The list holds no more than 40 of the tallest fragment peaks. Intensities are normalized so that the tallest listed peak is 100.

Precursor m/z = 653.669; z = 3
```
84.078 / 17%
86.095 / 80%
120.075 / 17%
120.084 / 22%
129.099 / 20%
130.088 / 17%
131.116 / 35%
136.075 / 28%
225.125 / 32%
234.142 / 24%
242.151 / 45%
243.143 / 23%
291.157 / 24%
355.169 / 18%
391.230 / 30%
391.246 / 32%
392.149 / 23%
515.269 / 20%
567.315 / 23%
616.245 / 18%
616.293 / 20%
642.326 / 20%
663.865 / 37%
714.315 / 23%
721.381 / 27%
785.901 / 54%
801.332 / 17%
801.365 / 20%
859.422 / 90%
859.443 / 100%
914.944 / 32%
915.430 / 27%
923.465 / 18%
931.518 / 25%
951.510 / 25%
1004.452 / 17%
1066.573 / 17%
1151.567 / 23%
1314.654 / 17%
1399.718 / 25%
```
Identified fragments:
234.142	y2
567.315	y5
951.510	y8
1066.573	y9
663.865	y11^2
721.381	y12^2
785.901	y13^2
859.422	y14^2
923.465	y15^2
242.151	b2
130.088	y1-17
914.944	y15-17^2
225.125	b2-17
392.149	int(FED)
86.095	L/I immonium
120.084	F immonium
136.075	Y immonium
Assignment: LQFEDFIDRVEYLGSK (confidence 99%)
Modified residues: none
Molecular formula: C90H135N21O28
Monoisotopic mass: 1957.9785 Da
Share of listed intensity explained: 50%
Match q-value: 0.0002
Source protein: TIMELESS-interacting protein (TIPIN, Q9BVW5)
Organism: Homo sapiens
Neutral mass: 1957.985 Da

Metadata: Sample origin: Homo sapiens. Sample details: material: induced pluripotent stem cells; strain: 32R1-P32. enzyme=trypsin. Tandem mass spectra were obtained on TripleTOF 5600.